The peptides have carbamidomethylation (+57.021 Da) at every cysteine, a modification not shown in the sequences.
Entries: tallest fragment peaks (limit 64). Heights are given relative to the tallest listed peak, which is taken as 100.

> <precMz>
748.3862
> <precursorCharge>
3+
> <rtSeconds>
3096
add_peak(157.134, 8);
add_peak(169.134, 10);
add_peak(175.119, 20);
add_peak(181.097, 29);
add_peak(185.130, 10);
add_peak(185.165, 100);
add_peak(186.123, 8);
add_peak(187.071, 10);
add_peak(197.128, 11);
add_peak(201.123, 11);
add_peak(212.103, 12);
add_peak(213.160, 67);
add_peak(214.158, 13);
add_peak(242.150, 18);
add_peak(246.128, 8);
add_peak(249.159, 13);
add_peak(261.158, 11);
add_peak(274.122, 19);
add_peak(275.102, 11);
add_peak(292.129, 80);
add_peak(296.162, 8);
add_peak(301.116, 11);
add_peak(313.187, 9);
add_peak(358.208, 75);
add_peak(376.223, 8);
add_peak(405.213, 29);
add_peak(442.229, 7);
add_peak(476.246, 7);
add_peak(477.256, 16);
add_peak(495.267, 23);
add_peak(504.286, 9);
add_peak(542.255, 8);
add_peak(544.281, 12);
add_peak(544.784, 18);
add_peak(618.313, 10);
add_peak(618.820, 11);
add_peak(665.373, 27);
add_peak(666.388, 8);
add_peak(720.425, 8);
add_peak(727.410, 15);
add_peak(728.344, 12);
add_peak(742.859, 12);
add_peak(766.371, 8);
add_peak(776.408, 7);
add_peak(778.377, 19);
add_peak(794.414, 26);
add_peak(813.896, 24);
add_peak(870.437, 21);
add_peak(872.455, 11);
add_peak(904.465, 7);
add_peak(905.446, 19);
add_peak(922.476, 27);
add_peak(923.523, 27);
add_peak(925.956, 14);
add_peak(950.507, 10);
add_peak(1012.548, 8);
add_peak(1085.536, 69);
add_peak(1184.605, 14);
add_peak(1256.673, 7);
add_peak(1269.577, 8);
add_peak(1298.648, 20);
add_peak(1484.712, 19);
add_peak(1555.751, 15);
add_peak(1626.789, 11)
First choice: VLYQLAAGENVYQEGIHPNK
ID confidence: 99%
PTMs: none
Intensity explained: 71%
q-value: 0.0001
Species: Moorella thermoacetica
Observed mass: 2242.137 Da
Stretches of unproven order: V1-L2, G8-E9, G15-I16, N19-K20
Peak annotations:
157.134: internal-LA-CO
185.130: internal-LA
185.165: a(2)
187.071: internal-GE
212.103: internal-PN
213.160: b(2)
242.150: internal-QL
261.158: y(2)
292.129: internal-YQ
296.162: y(5)-NH3++
301.116: internal-GEN
313.187: internal-QLA
358.208: y(3)
376.223: b(3)
405.213: internal-LYQ
477.256: y(4)-H2O
495.267: y(4)
504.286: b(4)
665.373: y(6)
742.859: y(13)++
776.408: y(7)-H2O
778.377: y(14)++
794.414: y(7)
813.896: y(15)++
870.437: y(16)++
904.465: y(8)-H2O
905.446: y(8)-NH3
922.476: y(8)
925.956: y(17)-NH3++
1085.536: y(9)
1184.605: y(10)
1298.648: y(11)
1484.712: y(13)
1555.751: y(14)
1626.789: y(15)

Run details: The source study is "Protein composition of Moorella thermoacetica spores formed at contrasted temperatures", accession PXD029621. The specimen is from Moorella thermoacetica ATCC 39073. Sample details: strain: ATCC 39073; material: spores; treatment: sporulation at 55 °C; medium: meat liver agar; extract: total spore protein extract. Proteins were subjected to digestion with trypsin. The instrument was Exactive Plus, and the fragmentation method was HCD.